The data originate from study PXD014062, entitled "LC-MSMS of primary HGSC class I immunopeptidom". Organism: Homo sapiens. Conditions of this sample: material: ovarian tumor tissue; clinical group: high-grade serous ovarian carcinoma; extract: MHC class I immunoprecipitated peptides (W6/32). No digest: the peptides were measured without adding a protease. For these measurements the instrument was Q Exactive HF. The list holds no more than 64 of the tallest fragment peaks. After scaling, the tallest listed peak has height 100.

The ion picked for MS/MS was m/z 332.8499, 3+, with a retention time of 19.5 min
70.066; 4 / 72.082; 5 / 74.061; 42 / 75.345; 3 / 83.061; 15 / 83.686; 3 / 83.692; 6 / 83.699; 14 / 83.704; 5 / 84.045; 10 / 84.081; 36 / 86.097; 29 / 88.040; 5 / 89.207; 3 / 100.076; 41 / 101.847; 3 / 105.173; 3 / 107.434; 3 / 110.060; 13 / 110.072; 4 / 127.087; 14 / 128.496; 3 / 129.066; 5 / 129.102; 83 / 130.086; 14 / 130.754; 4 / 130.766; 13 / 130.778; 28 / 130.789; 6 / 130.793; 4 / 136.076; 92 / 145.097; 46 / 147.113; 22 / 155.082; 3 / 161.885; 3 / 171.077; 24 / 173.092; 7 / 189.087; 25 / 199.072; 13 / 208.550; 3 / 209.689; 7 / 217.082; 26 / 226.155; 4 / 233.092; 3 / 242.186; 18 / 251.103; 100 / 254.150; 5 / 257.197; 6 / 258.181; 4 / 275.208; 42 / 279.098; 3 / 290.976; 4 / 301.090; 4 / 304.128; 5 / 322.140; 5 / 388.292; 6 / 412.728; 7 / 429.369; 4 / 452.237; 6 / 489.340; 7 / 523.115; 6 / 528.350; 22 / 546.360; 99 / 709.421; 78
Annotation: y1 +K at 147.113, y1(2+) at 74.061, y2 +K at 275.208, y3 +I at 388.292, y4 +T at 489.340, y5 +G at 546.360, y6 +Y at 709.421, y7(2+) +D at 412.728, b2 +AT at 173.092, y1-18 at 129.102, y1-17 at 130.086, y2-18 at 257.197, y2-17 at 258.181, y5-18 at 528.350, b2-18 at 155.082, a2 at 145.097, int TD-28 at 189.087, int TD-18 at 199.072, int TD at 217.082, int IK at 242.186, int DY-28 at 251.103, int DY at 279.098, int YGT-18 at 304.128, int YGT at 322.140, imm K-17 at 84.081, imm L/I at 86.097, imm D at 88.040, imm Y at 136.076
Candidate sequences:
  ATDYGTIKK - 0.99
Calculated mass: 995.5288 Da; Error: -0.9 ppm; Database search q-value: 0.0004; Source protein: Semaphorin-5A (SEMA5A, Q13591); Location: 423-431; Organism: Homo sapiens; Neutral mass: 995.528 Da; Order taken from the database: A1-T2